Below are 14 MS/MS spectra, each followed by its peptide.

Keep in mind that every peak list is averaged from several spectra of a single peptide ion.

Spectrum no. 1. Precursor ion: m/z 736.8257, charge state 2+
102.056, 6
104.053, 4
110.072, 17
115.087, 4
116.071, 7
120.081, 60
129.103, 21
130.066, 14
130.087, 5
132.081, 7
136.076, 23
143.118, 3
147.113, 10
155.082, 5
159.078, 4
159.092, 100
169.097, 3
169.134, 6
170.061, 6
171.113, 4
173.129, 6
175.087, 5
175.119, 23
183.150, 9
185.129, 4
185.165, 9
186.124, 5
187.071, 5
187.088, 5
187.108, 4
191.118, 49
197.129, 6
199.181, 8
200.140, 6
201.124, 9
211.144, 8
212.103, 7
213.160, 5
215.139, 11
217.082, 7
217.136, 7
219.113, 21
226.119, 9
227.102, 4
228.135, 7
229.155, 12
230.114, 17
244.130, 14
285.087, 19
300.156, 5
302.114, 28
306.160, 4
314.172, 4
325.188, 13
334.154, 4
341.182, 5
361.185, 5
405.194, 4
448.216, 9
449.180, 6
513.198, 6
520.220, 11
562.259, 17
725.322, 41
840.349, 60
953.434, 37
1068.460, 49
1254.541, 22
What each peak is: 102.056 (imm. E); 120.081 (imm. F); 136.076 (imm. Y); 159.078 (int. GE-CO); 159.092 (imm. W); 175.119 (y(1)); 187.071 (int. GE); 191.118 (a(2)); 219.113 (b(2)); 302.114 (int. WD); 306.160 (int. FW-CO); 334.154 (int. FW); 361.185 (y(3)); 405.194 (b(3)); 448.216 (y(4)); 449.180 (int. FWD); 520.220 (b(4)); 562.259 (y(5)); 725.322 (y(6)); 840.349 (y(7)); 953.434 (y(8)); 1068.460 (y(9)); 1254.541 (y(10))
Putative peptide: AFWDIDYNSGER (high, 99%)
PTMs: none | Theoretical neutral mass: 1471.6368 Da

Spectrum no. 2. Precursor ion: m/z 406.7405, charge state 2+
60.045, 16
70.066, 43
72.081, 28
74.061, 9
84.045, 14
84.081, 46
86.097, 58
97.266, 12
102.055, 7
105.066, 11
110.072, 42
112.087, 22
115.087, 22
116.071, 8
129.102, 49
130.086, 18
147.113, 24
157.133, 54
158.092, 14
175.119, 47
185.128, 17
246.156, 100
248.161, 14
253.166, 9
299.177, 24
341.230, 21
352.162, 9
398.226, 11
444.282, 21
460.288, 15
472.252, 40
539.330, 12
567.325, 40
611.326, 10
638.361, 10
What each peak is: 70.066 (imm. P); 84.045 (imm. E-H2O); 86.097 (imm. L/I); 102.055 (imm. E); 112.087 (imm. R-NH3); 157.133 (a(2)); 158.092 (y(1)-NH3); 175.119 (y(1)); 185.128 (b(2)); 246.156 (y(2)); 341.230 (b(3)); 398.226 (prec-NH3^2); 472.252 (y(4)); 539.330 (a(5)); 567.325 (b(5)); 611.326 (y(5)-NH3); 638.361 (b(6))
Putative peptide: ALRPEAR (high, 98%)
PTMs: none | Theoretical neutral mass: 811.4664 Da

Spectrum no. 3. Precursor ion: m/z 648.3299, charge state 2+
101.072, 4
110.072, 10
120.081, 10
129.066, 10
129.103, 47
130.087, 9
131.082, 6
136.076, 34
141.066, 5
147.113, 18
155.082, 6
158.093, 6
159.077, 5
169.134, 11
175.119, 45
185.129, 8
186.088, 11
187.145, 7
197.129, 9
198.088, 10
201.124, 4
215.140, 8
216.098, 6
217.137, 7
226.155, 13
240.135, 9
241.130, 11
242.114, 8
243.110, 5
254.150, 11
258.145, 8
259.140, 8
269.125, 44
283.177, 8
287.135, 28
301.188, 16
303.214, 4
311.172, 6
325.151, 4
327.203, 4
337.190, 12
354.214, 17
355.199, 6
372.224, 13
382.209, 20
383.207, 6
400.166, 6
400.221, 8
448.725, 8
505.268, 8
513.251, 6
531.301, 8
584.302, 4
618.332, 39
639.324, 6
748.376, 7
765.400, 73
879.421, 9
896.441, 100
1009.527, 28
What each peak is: 101.072 (a(2)); 120.081 (imm. F); 129.066 (b(2)); 131.082 (int. GT-CO); 141.066 (int. GT-H2O); 158.093 (a(3)); 159.077 (int. GT); 175.119 (y(1)); 186.088 (b(3)); 187.145 (int. TI-CO); 197.129 (int. TI-H2O); 198.088 (int. GGT-H2O); 215.140 (int. TI); 216.098 (int. GGT); 259.140 (a(4)); 269.125 (b(4)-H2O); 287.135 (b(4)); 303.214 (y(2)); 372.224 (a(5)); 382.209 (b(5)-H2O); 383.207 (y(6)^2); 400.221 (b(5)); 448.725 (y(7)^2); 505.268 (y(8)^2); 513.251 (b(6)-H2O); 531.301 (y(4)); 584.302 (y(10)^2); 618.332 (y(5)); 639.324 (prec-H2O^2); 748.376 (y(6)-NH3); 765.400 (y(6)); 896.441 (y(7)); 1009.527 (y(8))
Putative peptide: AGGTIMFSNNKR (high, 99%)
PTMs: none | Theoretical neutral mass: 1294.6452 Da

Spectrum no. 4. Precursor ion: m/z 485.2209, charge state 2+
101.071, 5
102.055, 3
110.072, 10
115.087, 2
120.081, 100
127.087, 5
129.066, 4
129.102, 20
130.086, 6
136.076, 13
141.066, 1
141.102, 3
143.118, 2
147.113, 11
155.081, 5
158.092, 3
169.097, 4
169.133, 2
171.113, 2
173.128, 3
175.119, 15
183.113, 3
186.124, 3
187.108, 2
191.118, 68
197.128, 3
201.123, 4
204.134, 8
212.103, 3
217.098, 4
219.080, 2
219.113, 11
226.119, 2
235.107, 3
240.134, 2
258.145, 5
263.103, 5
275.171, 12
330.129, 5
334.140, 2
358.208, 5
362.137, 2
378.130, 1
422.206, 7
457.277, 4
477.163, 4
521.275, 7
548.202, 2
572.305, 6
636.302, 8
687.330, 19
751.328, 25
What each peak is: 101.071 (int. AG-CO); 120.081 (imm. F); 129.066 (int. AG); 129.102 (y(1)-H2O); 130.086 (y(1)-NH3); 147.113 (y(1)); 186.124 (y(2)-H2O); 187.108 (y(2)-NH3); 191.118 (a(2)); 204.134 (y(2)); 219.080 (int. M[Oxidation]A); 219.113 (b(2)); 235.107 (int. FD-CO); 258.145 (y(3)-NH3); 263.103 (int. FD); 275.171 (y(3)); 330.129 (int. DDV); 334.140 (b(3)); 358.208 (y(4)-CH4SO); 362.137 (int. DVM[Oxidation]); 378.130 (int. FDD); 422.206 (y(4)); 457.277 (y(5)-CH4SO); 477.163 (int. DDVM[Oxidation]); 521.275 (y(5)); 572.305 (y(6)-CH4SO); 636.302 (y(6)); 687.330 (y(7)-CH4SO); 751.328 (y(7))
Putative peptide: AFDDVM[Oxidation]AGK (high, 99%)
PTMs: oxidation on M6 | Theoretical neutral mass: 968.4273 Da

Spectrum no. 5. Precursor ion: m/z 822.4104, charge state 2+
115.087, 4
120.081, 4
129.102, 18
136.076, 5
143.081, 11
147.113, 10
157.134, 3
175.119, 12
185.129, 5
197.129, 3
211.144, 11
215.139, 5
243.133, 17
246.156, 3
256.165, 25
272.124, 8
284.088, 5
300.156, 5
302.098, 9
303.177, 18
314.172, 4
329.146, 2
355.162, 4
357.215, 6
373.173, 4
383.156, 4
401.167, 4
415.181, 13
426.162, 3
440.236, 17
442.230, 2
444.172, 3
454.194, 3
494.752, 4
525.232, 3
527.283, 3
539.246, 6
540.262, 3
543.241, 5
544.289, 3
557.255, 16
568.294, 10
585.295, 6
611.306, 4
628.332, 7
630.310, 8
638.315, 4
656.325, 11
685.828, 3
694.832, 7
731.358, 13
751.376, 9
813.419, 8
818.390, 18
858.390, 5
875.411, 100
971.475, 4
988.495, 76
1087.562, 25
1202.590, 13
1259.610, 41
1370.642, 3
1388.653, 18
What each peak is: 115.087 (a(2)); 136.076 (imm. Y); 143.081 (b(2)); 157.134 (int. AL-CO); 175.119 (y(1)); 185.129 (int. AL); 215.139 (int. LE-CO); 243.133 (int. LE); 246.156 (y(2)); 256.165 (b(3)); 272.124 (int. GDV); 284.088 (int. EGD-H2O); 300.156 (int. LEG); 302.098 (int. EGD); 303.177 (y(3)); 314.172 (int. ALE); 357.215 (int. VLGS); 401.167 (int. EGDV); 415.181 (int. LEGD); 440.236 (y(4)); 442.230 (b(5)); 494.752 (y(9)^2); 539.246 (b(6)-H2O); 544.289 (y(10)^2); 557.255 (b(6)); 568.294 (y(5)); 628.332 (a(7)); 630.310 (y(12)^2); 638.315 (b(7)-H2O); 656.325 (b(7)); 685.828 (y(13)-H2O^2); 694.832 (y(13)^2); 731.358 (y(6)); 751.376 (y(14)^2); 818.390 (y(7)); 858.390 (y(8)-NH3); 875.411 (y(8)); 971.475 (y(9)-NH3); 988.495 (y(9)); 1087.562 (y(10)); 1202.590 (y(11)); 1259.610 (y(12)); 1370.642 (y(13)-H2O); 1388.653 (y(13))
Putative peptide: AALEGDVLGSYQHGAR (high, 99%)
PTMs: none | Theoretical neutral mass: 1642.8063 Da

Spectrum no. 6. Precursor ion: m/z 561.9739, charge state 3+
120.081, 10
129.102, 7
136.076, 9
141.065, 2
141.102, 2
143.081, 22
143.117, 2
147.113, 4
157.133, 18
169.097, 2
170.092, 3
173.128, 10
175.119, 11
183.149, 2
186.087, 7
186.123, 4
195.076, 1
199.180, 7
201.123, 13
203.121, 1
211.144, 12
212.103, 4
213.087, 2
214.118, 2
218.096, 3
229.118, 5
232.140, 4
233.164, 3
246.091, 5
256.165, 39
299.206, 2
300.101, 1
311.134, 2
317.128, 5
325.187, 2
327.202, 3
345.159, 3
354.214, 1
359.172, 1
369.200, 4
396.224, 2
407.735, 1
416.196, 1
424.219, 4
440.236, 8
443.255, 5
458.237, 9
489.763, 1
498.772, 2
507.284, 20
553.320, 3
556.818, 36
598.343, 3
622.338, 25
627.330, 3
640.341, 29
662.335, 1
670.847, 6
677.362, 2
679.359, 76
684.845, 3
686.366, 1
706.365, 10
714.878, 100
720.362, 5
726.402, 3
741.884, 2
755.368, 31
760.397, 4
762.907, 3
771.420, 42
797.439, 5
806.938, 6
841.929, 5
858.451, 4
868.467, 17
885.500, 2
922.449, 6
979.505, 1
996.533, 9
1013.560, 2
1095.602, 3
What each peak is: 143.081 (b(2)); 186.087 (int. AN); 218.096 (int. NM-CO); 232.140 (y(2)); 246.091 (int. NM); 256.165 (b(3)); 299.206 (a(4)); 317.128 (int. ANM); 327.202 (b(4)); 345.159 (int. NMV); 359.172 (int. MVQ); 407.735 (y(7)^2); 416.196 (int. ANMV); 424.219 (b(5)-NH3); 443.255 (y(8)^2); 498.772 (y(9)-NH3^2); 507.284 (y(9)^2); 556.818 (y(10)^2); 598.343 (y(5)-NH3); 622.338 (y(11)^2); 670.847 (y(12)-NH3^2); 679.359 (y(12)^2); 706.365 (y(13)-NH3^2); 714.878 (y(13)^2); 726.402 (y(6)-NH3); 762.907 (y(14)-NH3^2); 771.420 (y(14)^2); 797.439 (y(7)-NH3); 806.938 (y(15)^2); 868.467 (y(8)-NH3); 885.500 (y(8)); 996.533 (y(9)-NH3); 1013.560 (y(9)); 1095.602 (y(10)-NH3)
Putative peptide: AALANMVQAAQNLRRG (high, 99%)
PTMs: none | Theoretical neutral mass: 1682.8999 Da

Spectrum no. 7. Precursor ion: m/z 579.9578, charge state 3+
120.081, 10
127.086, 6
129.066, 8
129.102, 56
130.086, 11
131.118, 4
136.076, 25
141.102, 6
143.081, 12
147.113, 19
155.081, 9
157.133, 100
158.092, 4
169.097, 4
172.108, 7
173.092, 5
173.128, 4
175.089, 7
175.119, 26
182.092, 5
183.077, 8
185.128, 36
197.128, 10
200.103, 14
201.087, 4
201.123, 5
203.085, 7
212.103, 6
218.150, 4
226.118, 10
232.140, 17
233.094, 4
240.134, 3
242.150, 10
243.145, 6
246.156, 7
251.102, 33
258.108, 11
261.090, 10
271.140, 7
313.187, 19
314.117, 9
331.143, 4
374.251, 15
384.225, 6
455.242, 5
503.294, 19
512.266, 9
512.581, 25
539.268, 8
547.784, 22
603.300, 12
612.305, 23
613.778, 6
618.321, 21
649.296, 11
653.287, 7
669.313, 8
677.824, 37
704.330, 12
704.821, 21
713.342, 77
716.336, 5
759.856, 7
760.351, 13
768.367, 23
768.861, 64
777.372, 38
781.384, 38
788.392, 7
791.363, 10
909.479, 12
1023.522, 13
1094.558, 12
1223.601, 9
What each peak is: 129.102 (y(1)-H2O); 130.086 (y(1)-NH3); 136.076 (imm. Y); 147.113 (y(1)); 157.133 (a(2)); 172.108 (int. QA-CO); 173.092 (int. EA-CO); 175.089 (int. AM-CO); 183.077 (int. EA-H2O); 185.128 (b(2)); 200.103 (int. QA); 201.087 (int. EA); 203.085 (int. AM); 233.094 (int. ME-CO); 242.150 (int. LQ); 243.145 (y(4)-H2O^2); 261.090 (int. ME); 313.187 (b(3)); 331.143 (int. QAM); 374.251 (y(3)); 384.225 (b(4)); 455.242 (y(7)^2); 503.294 (y(4)); 512.266 (y(8)^2); 539.268 (y(9)-NH3^2); 547.784 (y(9)^2); 603.300 (y(10)-H2O^2); 612.305 (y(10)^2); 618.321 (y(5)); 669.313 (y(11)-NH3^2); 677.824 (y(11)^2); 713.342 (y(12)^2); 768.367 (y(13)-H2O^2); 768.861 (y(13)-NH3^2); 777.372 (y(13)^2); 781.384 (y(6)); 909.479 (y(7)); 1023.522 (y(8)); 1094.558 (y(9)); 1223.601 (y(10))
Putative peptide: ALQAMEANKYDEARK (high, 99%)
PTMs: none | Theoretical neutral mass: 1736.8516 Da

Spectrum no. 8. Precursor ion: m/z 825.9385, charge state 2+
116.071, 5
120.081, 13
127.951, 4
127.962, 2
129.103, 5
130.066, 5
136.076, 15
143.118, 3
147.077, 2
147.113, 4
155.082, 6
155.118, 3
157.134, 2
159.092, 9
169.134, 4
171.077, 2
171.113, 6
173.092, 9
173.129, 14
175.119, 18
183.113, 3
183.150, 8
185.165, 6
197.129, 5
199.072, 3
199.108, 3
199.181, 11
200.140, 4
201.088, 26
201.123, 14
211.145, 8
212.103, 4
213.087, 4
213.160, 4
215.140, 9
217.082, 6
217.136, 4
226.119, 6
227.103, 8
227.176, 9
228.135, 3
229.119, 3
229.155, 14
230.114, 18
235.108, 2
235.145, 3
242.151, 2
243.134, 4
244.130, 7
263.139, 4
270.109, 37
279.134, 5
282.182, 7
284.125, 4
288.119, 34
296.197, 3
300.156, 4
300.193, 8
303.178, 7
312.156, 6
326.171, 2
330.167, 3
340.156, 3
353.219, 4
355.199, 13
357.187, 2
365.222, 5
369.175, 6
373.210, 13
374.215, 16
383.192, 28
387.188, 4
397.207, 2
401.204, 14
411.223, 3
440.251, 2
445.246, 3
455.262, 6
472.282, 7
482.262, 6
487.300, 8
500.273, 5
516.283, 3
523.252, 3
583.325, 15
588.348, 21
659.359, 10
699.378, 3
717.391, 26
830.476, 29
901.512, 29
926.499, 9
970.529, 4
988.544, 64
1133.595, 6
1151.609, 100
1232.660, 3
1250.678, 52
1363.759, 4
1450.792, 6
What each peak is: 136.076 (imm. Y); 173.092 (a(2)); 173.129 (int. SI-CO); 175.119 (y(1)); 183.113 (int. SI-H2O); 185.165 (int. IV-CO); 197.129 (int. TL-H2O); 199.072 (int. ES-H2O); 201.088 (b(2)); 201.123 (int. SI); 213.160 (int. IV); 215.140 (int. TL); 217.082 (int. ES); 235.145 (int. VY-CO); 243.134 (int. LE); 263.139 (int. VY); 270.109 (b(3)-H2O); 282.182 (int. SIV-H2O); 288.119 (b(3)); 300.193 (int. SIV); 303.178 (y(2)); 312.156 (int. ESI-H2O); 330.167 (int. ESI); 357.187 (y(3)-NH3); 373.210 (a(4)); 374.215 (y(3)); 383.192 (b(4)-H2O); 401.204 (b(4)); 472.282 (a(5)); 482.262 (b(5)-H2O); 487.300 (y(4)); 500.273 (b(5)); 588.348 (y(5)); 699.378 (y(6)-H2O); 717.391 (y(6)); 830.476 (y(7)); 901.512 (y(8)); 970.529 (y(9)-H2O); 988.544 (y(9)); 1133.595 (y(10)-H2O); 1151.609 (y(10)); 1232.660 (y(11)-H2O); 1250.678 (y(11)); 1363.759 (y(12)); 1450.792 (y(13))
Putative peptide: AESIVYSALETLAQR (high, 99%)
PTMs: none | Theoretical neutral mass: 1649.8625 Da

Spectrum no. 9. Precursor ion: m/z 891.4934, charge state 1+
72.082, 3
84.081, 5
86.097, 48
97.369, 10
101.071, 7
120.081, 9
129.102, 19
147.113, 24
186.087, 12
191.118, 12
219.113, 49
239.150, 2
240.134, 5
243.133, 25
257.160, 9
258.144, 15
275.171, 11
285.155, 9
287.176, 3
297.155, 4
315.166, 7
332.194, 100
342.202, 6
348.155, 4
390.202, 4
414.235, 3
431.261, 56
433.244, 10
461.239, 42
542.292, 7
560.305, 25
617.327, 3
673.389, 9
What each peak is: 72.082 (imm. V); 84.081 (imm. K-NH3); 86.097 (imm. L/I); 101.071 (imm. Q); 120.081 (imm. F); 129.102 (y(1)-H2O); 147.113 (y(1)); 186.087 (int. GQ); 191.118 (a(2)); 219.113 (b(2)); 243.133 (int. IE); 257.160 (y(2)-H2O); 275.171 (y(2)); 285.155 (int. VGQ); 332.194 (b(3)); 342.202 (int. IEV); 390.202 (int. FIE); 414.235 (y(4)-NH3); 431.261 (y(4)); 433.244 (a(4)); 461.239 (b(4)); 542.292 (b(5)-H2O); 560.305 (b(5)); 617.327 (b(6)); 673.389 (y(6))
Putative peptide: AFIEVGQK (high, 99%)
PTMs: none | Theoretical neutral mass: 890.4862 Da

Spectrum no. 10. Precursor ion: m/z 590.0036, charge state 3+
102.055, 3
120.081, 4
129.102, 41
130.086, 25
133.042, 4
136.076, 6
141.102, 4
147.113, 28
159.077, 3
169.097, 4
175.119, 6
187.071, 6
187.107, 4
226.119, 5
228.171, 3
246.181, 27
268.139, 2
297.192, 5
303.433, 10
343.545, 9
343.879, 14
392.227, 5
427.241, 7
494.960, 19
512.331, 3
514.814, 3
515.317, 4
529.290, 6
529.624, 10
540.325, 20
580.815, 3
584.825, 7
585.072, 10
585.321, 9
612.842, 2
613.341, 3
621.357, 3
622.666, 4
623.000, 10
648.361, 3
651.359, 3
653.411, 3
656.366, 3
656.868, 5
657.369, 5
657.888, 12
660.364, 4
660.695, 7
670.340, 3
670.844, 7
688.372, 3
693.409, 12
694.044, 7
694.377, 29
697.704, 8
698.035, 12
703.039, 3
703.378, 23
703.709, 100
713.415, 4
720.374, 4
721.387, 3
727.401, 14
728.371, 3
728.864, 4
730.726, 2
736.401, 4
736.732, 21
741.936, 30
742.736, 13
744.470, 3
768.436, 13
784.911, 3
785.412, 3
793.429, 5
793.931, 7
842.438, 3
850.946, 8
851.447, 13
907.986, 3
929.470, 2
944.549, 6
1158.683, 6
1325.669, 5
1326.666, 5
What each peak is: 102.055 (imm. E); 159.077 (a(2)); 175.119 (y(1)); 187.071 (b(2)); 494.960 (y(14)^3); 657.888 (y(12)^2); 693.409 (y(13)^2); 741.936 (y(14)^2); 744.470 (y(6)); 944.549 (y(8)); 1158.683 (y(10))
Putative peptide: ADVPAGVTLAEKQTLVR (fairly high, 90%)
PTMs: none | Theoretical neutral mass: 1766.9890 Da

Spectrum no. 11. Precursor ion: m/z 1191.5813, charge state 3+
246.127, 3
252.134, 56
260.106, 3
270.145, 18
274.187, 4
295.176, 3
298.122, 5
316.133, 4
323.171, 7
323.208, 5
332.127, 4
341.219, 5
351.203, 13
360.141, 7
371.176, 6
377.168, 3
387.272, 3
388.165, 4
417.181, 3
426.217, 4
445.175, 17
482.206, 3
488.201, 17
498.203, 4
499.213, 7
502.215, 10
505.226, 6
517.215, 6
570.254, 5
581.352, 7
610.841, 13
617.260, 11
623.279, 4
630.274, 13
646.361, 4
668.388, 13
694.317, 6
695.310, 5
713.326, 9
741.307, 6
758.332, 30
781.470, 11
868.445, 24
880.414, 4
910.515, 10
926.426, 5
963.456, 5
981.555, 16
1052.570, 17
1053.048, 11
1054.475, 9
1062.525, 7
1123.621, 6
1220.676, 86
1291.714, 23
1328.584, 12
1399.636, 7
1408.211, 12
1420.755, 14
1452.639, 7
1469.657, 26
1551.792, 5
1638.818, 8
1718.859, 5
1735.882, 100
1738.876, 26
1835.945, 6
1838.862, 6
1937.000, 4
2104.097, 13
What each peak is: 252.134 (int. PAT-H2O); 260.106 (int. MQ); 270.145 (int. PAT); 274.187 (y(2)); 298.122 (int. PSM-H2O); 316.133 (int. PSM); 332.127 (int. MEA); 360.141 (int. PMM); 371.176 (b(4)); 387.272 (y(3)); 388.165 (int. MQQ); 445.175 (int. PSME); 488.201 (int. PMMQ); 499.213 (int. PAQSN[Deamidated]); 502.215 (b(5)); 570.254 (int. PAQSN[Deamidated]A); 581.352 (y(5)); 610.841 (y(12)^2); 630.274 (b(6)); 646.361 (y(13)^2); 668.388 (y(6)); 741.307 (b(7)-NH3); 758.332 (b(7)); 781.470 (y(7)); 868.445 (y(17)^2); 910.515 (y(8)); 926.426 (b(9)); 981.555 (y(9)); 1054.475 (b(10)); 1123.621 (y(11)); 1220.676 (y(12)); 1291.714 (y(13)); 1408.211 (y(29)^2); 1420.755 (y(14)); 1452.639 (b(15)-NH3); 1469.657 (b(15)); 1551.792 (y(15)); 1638.818 (y(16)); 1718.859 (y(17)-NH3); 1735.882 (y(17)); 2104.097 (y(21))
Putative peptide: AAPMMQQPAQSN[Deamidated]AAAPATVPSMEAPAAAEISGHIVR (high, 99%)
PTMs: deamidation on N12 | Theoretical neutral mass: 3571.7222 Da

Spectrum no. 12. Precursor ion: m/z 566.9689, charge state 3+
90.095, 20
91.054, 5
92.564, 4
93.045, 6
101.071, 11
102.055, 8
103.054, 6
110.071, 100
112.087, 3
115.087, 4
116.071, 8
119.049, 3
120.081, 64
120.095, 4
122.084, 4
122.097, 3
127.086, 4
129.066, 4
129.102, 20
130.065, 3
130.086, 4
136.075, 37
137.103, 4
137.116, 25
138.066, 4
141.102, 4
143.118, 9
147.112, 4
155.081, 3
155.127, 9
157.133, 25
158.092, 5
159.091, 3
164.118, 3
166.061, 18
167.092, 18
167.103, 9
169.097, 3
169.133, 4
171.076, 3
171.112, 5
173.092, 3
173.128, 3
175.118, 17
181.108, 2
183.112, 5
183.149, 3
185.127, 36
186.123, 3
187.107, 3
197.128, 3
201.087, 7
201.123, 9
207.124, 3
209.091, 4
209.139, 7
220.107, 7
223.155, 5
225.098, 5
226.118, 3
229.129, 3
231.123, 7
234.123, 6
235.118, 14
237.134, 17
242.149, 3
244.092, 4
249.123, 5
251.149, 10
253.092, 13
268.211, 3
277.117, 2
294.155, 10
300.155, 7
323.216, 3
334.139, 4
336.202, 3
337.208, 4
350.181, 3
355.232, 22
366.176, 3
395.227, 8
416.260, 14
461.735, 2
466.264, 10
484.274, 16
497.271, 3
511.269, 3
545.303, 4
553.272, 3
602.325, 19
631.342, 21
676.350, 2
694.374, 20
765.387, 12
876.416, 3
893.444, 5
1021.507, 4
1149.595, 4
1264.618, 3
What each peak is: 101.071 (imm. Q); 102.055 (imm. E); 110.071 (imm. H); 112.087 (imm. R-NH3); 136.075 (imm. Y); 157.133 (a(2)); 158.092 (y(1)-NH3); 175.118 (y(1)); 185.127 (b(2)); 229.129 (y(2)-NH3); 242.149 (int. GLA); 244.092 (int. GEG); 300.155 (int. EGL); 366.176 (int. IHD); 416.260 (y(4)); 545.303 (y(5)); 602.325 (y(6)); 765.387 (y(7)); 876.416 (y(8)-NH3); 893.444 (y(8)); 1021.507 (y(9)); 1149.595 (y(10)); 1264.618 (y(11))
Putative peptide: AIIHDKQQYGEGLAR (high, 99%)
PTMs: none | Theoretical neutral mass: 1697.8849 Da

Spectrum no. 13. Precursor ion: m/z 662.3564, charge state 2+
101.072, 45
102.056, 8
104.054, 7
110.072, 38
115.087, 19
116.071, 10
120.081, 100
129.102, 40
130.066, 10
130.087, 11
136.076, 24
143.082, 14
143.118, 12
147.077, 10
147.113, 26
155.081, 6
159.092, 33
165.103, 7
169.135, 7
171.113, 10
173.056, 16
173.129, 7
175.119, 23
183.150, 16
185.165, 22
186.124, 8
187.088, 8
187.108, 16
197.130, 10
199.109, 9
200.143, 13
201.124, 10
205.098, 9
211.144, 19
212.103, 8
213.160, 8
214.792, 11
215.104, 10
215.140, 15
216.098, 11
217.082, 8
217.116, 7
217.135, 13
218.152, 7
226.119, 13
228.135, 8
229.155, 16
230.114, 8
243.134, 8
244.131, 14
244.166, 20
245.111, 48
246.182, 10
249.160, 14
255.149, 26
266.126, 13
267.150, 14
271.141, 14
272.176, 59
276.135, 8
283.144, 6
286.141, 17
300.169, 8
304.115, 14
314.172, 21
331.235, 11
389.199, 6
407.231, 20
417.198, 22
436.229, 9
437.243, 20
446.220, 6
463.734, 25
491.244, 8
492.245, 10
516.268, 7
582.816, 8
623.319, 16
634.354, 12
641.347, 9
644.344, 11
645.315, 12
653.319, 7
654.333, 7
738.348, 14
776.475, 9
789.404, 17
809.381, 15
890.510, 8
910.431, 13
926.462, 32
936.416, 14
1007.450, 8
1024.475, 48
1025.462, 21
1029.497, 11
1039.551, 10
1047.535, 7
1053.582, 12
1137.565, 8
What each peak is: 101.072 (imm. Q); 115.087 (a(2)); 120.081 (imm. F); 129.102 (y(1)-H2O); 130.087 (y(1)-NH3); 136.076 (imm. Y); 143.082 (b(2)); 147.113 (y(1)); 200.143 (y(2)-H2O); 201.124 (y(2)-NH3); 218.152 (y(2)); 271.141 (b(3)); 331.235 (y(3)); 437.243 (y(8)-NH3^2); 582.816 (y(10)-NH3^2); 776.475 (y(7)); 890.510 (y(8)); 1053.582 (y(9))
Putative peptide: AAQYNGQFILAK (high, 99%)
PTMs: none | Theoretical neutral mass: 1322.6983 Da

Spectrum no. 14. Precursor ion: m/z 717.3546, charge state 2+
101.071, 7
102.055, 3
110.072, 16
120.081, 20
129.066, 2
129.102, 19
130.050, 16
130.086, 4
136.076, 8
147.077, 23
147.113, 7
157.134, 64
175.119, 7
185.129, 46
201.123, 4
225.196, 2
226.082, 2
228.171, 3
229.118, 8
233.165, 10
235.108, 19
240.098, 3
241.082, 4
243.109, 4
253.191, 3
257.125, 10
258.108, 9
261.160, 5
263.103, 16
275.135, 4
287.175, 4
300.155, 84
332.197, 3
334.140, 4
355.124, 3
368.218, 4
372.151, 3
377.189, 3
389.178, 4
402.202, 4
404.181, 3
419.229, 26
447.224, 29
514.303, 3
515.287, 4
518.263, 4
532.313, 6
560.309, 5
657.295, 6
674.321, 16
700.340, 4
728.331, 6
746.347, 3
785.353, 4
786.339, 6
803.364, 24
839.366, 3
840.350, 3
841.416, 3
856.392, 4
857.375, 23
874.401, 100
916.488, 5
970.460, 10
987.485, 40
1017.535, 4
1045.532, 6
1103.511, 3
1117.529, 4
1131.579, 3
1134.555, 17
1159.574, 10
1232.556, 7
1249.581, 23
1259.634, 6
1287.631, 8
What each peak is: 101.071 (imm. Q); 102.055 (imm. E); 120.081 (imm. F); 129.066 (y(1)-H2O); 130.050 (y(1)-NH3); 147.077 (y(1)); 157.134 (a(2)); 185.129 (b(2)); 201.123 (int. LD-CO); 229.118 (int. LD); 233.165 (int. FI-CO); 235.108 (int. DF-CO); 243.109 (int. NQ); 257.125 (y(2)-H2O); 258.108 (y(2)-NH3); 261.160 (int. FI); 263.103 (int. DF); 275.135 (y(2)); 300.155 (b(3)); 332.197 (int. FIA); 372.151 (y(3)-NH3); 389.178 (y(3)); 419.229 (a(4)); 447.224 (b(4)); 532.313 (a(5)); 560.309 (b(5)); 657.295 (y(5)-NH3); 674.321 (y(5)); 785.353 (y(6)-H2O); 786.339 (y(6)-NH3); 803.364 (y(6)); 856.392 (y(7)-H2O); 857.375 (y(7)-NH3); 874.401 (y(7)); 916.488 (b(8)); 970.460 (y(8)-NH3); 987.485 (y(8)); 1017.535 (a(9)); 1045.532 (b(9)); 1117.529 (y(9)-NH3); 1131.579 (a(10)); 1134.555 (y(9)); 1159.574 (b(10)); 1232.556 (y(10)-NH3); 1249.581 (y(10)); 1259.634 (a(11)); 1287.631 (b(11))
Putative peptide: ALDFIAERENQQ (high, 99%)
PTMs: none | Theoretical neutral mass: 1432.6947 Da

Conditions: The sample material stems from Escherichia coli. These are HCD spectra.